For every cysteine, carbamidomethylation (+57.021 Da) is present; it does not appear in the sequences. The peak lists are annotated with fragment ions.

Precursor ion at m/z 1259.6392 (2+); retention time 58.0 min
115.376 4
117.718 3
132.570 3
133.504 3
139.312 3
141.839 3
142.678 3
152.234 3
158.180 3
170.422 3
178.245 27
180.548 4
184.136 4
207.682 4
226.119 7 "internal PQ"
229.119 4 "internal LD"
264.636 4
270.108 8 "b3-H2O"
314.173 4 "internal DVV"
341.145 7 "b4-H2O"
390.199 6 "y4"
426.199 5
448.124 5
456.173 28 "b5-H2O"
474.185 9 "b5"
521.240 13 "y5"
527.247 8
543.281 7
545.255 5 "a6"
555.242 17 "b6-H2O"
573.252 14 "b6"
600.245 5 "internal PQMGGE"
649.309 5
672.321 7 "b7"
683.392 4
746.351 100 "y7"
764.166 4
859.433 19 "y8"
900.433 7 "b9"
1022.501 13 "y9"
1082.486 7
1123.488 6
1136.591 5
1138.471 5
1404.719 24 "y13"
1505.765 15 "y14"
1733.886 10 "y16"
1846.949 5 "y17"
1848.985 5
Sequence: Q[+0.9840]SAADVVLDITPTAIYLPQMGGEK
Reliability: 99%
Monoisotopic mass: 2517.2673 Da; Error: -1.4 ppm; Explained intensity: 70%; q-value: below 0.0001; Order taken from the database: Q1-D5, P12-I15, P18-Q19, G21-K24

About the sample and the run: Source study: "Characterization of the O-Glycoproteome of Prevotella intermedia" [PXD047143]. The sample was sourced from Prevotella intermedia ATCC 25611 = DSM 20706. The sample: strain: ATCC 25611. Enzymatic digestion was performed using trypsin. MS/MS acquired on Orbitrap Fusion Lumos.